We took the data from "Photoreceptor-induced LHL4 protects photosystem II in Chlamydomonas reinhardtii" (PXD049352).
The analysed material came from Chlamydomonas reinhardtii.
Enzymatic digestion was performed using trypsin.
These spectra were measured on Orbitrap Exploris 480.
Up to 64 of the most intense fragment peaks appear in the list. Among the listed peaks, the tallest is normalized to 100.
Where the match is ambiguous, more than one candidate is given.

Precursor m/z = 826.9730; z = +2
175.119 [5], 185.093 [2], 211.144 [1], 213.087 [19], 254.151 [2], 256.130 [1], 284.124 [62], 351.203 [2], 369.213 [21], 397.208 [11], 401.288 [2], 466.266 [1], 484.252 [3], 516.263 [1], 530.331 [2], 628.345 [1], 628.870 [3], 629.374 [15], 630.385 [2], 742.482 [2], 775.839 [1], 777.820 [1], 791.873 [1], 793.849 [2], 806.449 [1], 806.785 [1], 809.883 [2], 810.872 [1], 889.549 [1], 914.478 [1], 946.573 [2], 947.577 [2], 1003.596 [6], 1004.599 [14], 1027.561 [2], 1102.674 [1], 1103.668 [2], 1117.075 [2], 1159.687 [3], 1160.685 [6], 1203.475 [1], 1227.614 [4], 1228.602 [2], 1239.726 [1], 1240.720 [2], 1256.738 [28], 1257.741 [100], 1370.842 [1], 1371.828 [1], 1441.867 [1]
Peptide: PDAIPGVGGFIVELLR
Certainty: confident, 99%
Alternatives: none close
PTMs: none | Elemental formula: C77H125N19O21 | Mass error: +1.0 ppm | Matched intensity: 49% | Taxon: Chlamydomonas reinhardtii | Observed mass: 1651.931 Da | Cleavage: one end was not made by the enzyme | Order taken from the database: P1-D2, G6-V7, I11-V12
Ion assignments: y1 at 175.119; a2 at 185.093; int(IP) at 211.144; b2 at 213.087; int(PGV) at 254.151; a3 at 256.130; b3 at 284.124; a4 at 369.213; b4 at 397.208; y3 at 401.288; y4 at 530.331; y12++ at 628.870; y6 at 742.482; y7 at 889.549; y8 at 946.573; y8 iso1 at 947.577; y9 at 1003.596; y11 at 1159.687; y12 at 1256.738